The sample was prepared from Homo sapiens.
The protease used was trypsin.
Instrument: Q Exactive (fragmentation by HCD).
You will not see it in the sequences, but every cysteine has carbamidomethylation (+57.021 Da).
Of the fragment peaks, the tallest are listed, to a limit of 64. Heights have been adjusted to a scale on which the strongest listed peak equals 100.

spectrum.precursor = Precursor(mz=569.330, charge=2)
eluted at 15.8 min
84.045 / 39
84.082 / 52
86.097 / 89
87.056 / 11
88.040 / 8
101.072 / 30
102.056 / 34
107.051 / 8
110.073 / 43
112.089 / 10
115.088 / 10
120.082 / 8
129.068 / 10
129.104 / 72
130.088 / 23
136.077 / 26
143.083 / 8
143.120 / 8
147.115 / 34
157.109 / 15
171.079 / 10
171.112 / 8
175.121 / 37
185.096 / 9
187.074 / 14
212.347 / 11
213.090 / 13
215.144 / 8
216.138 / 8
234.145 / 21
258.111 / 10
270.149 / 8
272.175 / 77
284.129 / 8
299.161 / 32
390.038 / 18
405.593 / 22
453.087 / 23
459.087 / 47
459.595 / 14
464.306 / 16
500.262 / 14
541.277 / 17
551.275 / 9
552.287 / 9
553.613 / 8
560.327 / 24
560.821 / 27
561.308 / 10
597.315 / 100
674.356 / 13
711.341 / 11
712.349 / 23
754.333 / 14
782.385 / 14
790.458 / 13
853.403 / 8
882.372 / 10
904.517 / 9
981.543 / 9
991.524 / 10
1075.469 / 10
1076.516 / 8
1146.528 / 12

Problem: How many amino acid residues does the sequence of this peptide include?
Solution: Residues: 11.

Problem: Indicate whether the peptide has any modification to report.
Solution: No, none to report.

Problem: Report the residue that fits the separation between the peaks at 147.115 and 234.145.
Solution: The residue matching the gap of 87.030 is serine (S), residue mass 87.032.

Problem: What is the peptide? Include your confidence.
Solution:
#1 RPPLPAGTNSK - 0.99

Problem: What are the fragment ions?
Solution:
* 84.082 = K-NH3 immonium
* 86.097 = L/I immonium
* 87.056 = N immonium
* 112.089 = R-NH3 immonium
* 129.104 = y1-H2O
* 130.088 = y1-NH3
* 147.115 = y1
* 216.138 = y2-H2O
* 234.145 = y2
* 272.175 = b5-H2O^2
* 464.306 = b4
* 560.327 = prec-H2O^2
* 560.821 = prec-NH3^2
* 674.356 = y7
* 790.458 = b8
* 904.517 = b9
* 981.543 = y10
* 991.524 = b10

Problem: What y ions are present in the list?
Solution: y1, y2, y7 and y10.